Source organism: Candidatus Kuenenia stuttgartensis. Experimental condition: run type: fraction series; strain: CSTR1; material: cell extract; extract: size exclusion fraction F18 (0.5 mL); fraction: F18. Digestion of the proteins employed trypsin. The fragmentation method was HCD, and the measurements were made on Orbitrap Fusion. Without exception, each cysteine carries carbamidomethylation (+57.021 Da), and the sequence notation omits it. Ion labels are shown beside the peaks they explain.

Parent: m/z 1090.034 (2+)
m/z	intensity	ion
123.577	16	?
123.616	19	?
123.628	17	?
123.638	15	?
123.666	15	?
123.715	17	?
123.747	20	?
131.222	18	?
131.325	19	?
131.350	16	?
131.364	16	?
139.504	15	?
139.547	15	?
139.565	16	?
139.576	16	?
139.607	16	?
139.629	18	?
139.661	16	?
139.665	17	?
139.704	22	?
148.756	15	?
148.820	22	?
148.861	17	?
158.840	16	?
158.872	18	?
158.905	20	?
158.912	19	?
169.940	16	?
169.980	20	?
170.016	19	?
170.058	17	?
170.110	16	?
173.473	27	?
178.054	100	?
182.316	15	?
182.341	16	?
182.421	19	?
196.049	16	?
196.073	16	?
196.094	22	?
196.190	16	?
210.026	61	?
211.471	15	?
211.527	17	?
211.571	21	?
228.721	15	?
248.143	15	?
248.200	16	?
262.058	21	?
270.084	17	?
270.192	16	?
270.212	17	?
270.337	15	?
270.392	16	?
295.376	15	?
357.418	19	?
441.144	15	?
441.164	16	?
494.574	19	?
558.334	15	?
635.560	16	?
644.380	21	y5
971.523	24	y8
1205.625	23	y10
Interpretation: EAPDVESFVFSPTEPLTWK
ID confidence: 60%
Lower-ranked matches: another sequence or form (confidence 40%)
Precursor neutral mass: 2178.053 Da